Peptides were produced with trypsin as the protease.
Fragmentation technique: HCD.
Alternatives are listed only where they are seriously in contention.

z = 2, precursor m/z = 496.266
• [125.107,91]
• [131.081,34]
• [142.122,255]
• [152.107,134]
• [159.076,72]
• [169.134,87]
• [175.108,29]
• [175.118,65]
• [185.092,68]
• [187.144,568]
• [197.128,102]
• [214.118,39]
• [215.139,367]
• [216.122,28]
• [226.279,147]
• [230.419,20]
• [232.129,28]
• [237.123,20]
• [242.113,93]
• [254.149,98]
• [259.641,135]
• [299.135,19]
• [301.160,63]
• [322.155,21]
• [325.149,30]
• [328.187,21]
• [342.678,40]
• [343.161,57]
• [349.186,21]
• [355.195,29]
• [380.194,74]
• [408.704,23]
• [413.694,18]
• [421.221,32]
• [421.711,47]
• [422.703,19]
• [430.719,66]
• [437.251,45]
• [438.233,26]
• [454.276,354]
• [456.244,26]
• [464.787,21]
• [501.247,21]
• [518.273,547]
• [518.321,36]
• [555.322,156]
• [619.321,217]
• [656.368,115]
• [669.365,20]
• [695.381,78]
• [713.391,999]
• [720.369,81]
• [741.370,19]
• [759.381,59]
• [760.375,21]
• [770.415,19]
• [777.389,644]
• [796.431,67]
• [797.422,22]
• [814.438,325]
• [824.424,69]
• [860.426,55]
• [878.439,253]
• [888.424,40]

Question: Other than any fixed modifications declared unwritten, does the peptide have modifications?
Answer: Yes, it has oxidation on M8.

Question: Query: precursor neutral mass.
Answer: 990.517 Da = 2 × (m/z − 1.00728).

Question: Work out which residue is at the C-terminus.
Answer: Arginine [R].

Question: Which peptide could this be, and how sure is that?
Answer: LTGTTPVM[+15.9949]R
Confidence: 0.99

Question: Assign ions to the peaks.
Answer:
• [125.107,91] n/a
• [131.081,34] internal TG-CO
• [142.122,255] n/a
• [152.107,134] n/a
• [159.076,72] internal TG
• [169.134,87] n/a
• [175.108,29] n/a
• [175.118,65] y1
• [185.092,68] n/a
• [187.144,568] a2
• [197.128,102] b2-H2O
• [214.118,39] n/a
• [215.139,367] b2
• [216.122,28] n/a
• [226.279,147] n/a
• [230.419,20] n/a
• [232.129,28] n/a
• [237.123,20] n/a
• [242.113,93] n/a
• [254.149,98] b3-H2O
• [259.641,135] y4 2+
• [299.135,19] n/a
• [301.160,63] y5-H2O 2+
• [322.155,21] y2
• [325.149,30] n/a
• [328.187,21] n/a
• [342.678,40] n/a
• [343.161,57] n/a
• [349.186,21] n/a
• [355.195,29] b4-H2O
• [380.194,74] y7-H2O 2+
• [408.704,23] n/a
• [413.694,18] n/a
• [421.221,32] y3
• [421.711,47] n/a
• [422.703,19] n/a
• [430.719,66] y8-H2O 2+
• [437.251,45] n/a
• [438.233,26] n/a
• [454.276,354] y4-CH4SO
• [456.244,26] b5-H2O
• [464.787,21] n/a
• [501.247,21] y4-NH3
• [518.273,547] y4
• [518.321,36] n/a
• [555.322,156] y5-CH4SO
• [619.321,217] y5
• [656.368,115] y6-CH4SO
• [669.365,20] n/a
• [695.381,78] n/a
• [713.391,999] y7-CH4SO
• [720.369,81] y6
• [741.370,19] n/a
• [759.381,59] y7-H2O
• [760.375,21] n/a
• [770.415,19] n/a
• [777.389,644] y7
• [796.431,67] n/a
• [797.422,22] n/a
• [814.438,325] y8-CH4SO
• [824.424,69] n/a
• [860.426,55] y8-H2O
• [878.439,253] y8
• [888.424,40] n/a